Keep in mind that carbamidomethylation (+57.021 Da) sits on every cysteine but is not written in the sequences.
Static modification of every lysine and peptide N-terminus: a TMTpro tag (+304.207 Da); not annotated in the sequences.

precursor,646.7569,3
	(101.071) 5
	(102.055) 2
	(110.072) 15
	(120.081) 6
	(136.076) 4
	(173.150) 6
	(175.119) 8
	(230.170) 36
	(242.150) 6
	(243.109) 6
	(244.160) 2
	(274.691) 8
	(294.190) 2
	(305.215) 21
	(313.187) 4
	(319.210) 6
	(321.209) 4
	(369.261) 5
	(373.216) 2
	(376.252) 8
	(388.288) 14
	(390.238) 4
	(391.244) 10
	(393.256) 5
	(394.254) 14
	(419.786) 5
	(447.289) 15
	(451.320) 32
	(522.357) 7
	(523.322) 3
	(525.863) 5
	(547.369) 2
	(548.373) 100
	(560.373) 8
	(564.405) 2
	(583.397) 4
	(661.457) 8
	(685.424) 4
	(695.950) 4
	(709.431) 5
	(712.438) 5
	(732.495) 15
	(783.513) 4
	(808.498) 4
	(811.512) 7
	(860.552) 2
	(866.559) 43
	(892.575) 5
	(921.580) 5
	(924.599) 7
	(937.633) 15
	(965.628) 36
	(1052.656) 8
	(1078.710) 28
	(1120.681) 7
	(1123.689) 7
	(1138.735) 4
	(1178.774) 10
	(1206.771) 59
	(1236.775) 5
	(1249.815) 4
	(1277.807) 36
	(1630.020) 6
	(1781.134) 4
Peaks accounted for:
101.071	imm. Q
102.055	imm. E
242.150	int IQ
274.691	y2^2
305.215	whole tag
313.187	int IQA
369.261	b1^2
451.320	y1
548.373	y2
661.457	y3
695.950	b7^2
732.495	y4
860.552	y5
866.559	b2
937.633	a3
965.628	b3
1078.710	b4
1178.774	a5
1206.771	b5
1249.815	a6
1277.807	b6
ID: KEVIQALPK 99%
Calculated monoisotopic mass: 1937.2495 Da; Precursor error: -0.3 ppm; Share of listed intensity explained: 60%; Taxon: Homo sapiens; Order not fixed by the main ion series: none

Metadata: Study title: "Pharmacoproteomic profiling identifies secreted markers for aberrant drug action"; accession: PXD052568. Biological source: Homo sapiens. Conditions of this sample: strain: HepaRG. The proteins underwent trypsin digestion.